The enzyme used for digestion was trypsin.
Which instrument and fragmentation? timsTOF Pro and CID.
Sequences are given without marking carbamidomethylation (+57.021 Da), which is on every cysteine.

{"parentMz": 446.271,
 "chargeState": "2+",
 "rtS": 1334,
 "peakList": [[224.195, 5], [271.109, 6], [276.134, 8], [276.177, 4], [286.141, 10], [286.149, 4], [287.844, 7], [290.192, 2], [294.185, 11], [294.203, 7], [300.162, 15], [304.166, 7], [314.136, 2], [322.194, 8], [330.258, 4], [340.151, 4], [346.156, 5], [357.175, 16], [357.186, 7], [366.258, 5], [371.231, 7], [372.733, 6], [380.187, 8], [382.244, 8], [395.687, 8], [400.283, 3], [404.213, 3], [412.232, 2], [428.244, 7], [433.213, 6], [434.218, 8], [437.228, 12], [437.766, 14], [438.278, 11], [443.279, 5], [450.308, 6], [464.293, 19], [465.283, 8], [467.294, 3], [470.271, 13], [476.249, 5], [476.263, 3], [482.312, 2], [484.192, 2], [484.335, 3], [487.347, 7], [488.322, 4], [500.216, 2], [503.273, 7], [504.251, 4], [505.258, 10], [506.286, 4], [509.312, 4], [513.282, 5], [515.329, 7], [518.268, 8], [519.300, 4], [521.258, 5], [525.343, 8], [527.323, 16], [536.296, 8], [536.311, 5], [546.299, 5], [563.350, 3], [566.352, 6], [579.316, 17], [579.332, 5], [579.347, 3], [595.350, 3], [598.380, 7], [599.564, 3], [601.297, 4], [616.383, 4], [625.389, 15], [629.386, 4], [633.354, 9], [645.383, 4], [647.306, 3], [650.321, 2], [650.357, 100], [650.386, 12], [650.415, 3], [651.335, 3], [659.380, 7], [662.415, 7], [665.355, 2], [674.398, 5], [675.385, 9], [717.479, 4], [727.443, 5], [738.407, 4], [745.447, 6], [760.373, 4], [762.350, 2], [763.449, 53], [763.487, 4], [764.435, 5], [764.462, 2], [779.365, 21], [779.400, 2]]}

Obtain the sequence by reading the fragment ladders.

In neutral form, the 2+ precursor at m/z 446.271 has a mass of 890.527 Da.

y ions in order from the C-terminus, measured from water plus a proton (19.018):
y2 294.185: +275.167 = a mass that would fit F + K
y4 464.293: +170.108 = a mass that would fit A + V, or G + L/I
y5 579.316: +115.023 = D
y6 650.357: +71.041 = A
y7 763.449: +113.092 = L/I
From the last y ion up to MH+: 128.09 = K

The b-ion series, read from the N-terminus, with a start of 1.007 (one proton):
b? 428.244: +427.237 = a stretch of undetermined residues
b? 527.323: +99.079 = V
Step from the final b ion to the whole peptide (MH+ - H2O): 346.20 = a stretch of undetermined residues

b 527.323 plus y 294.185 differs from the neutral mass plus two protons by 71.03 = A

Reading, N- to C-terminus: KLADVA[275.167 Da] (unresolved stretches are given as masses). L = Leu or Ile.

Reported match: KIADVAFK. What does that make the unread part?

FK accounts for the 275.167 gap (calc. 275.163).
Total: 890.523 Da calculated, 890.527 Da from the precursor.

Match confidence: 0.99
Peak assignments:
m/z 294.185: y2+
m/z 464.293: y4+
m/z 579.316: y5+
m/z 650.357: y6+
m/z 763.449: y7+
m/z 428.244: b4+
m/z 527.323: b5+
m/z 509.312: b5-H2O+
m/z 437.766: parent-NH3++
m/z 286.141: ADV internal
m/z 433.213: DVAF internal